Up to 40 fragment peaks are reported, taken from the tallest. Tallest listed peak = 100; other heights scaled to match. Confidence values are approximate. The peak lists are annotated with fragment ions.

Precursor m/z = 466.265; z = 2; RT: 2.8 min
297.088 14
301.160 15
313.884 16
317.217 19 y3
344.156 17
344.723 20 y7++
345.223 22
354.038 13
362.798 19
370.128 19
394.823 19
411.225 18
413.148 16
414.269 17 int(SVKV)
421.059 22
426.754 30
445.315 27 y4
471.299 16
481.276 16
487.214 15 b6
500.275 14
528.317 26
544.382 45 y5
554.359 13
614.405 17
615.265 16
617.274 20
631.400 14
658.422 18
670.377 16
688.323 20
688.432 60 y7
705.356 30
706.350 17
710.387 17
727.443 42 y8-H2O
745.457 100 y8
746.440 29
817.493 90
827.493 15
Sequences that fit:
  DAGGSVKVAK (confidence 0.99)
Modifications: none; Elemental formula: C39H70N12O14; Backbone bonds with an ion: 5 of 9; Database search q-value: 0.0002; Protein: Large ribosomal subunit protein uL10 (rplJ, P41107); Residues: 45-54; Precursor neutral mass: 930.515 Da; Stretches of unproven order: D1-A2, G4-S5, V8-K10

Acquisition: The sample originates from Brucella abortus. The sample: material: cell lysate; extract: Strep-tag affinity pull-down of MpcA (MagStrep XT beads). The sample was digested using trypsin. The peptides were measured on timsTOF Pro.